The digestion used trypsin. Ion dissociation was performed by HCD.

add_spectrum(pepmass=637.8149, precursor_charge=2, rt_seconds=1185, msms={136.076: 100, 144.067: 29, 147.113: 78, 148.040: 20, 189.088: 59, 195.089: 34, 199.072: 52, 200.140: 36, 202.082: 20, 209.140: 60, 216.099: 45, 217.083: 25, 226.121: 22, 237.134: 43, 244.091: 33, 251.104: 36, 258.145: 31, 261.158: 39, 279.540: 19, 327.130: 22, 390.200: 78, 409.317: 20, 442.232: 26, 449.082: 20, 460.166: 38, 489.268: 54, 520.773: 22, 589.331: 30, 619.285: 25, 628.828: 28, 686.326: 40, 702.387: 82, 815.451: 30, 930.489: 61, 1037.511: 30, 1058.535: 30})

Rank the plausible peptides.
DTQDINVVNEK
Estimated probability: 0.99

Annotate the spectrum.
702.387	y6
147.113	y1
390.200	y3
930.489	y8
189.088	a2
489.268	y4
199.072	b2-H2O
216.099	int QD-CO
460.166	b4
244.091	int QD
258.145	y2-H2O
815.451	y7
1058.535	y9
442.232	int DINV
217.083	b2
327.130	b3-H2O
520.773	y9-H2O^2

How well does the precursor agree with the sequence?
Theory gives m/z 637.8148; the error is then +0.2 ppm.

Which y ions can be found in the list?
y1, y3, y4, y6, y7, y8 and y9.

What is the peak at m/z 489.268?
It is y4 at m/z 489.268: the last 4 residues (VNEK), charge 1+.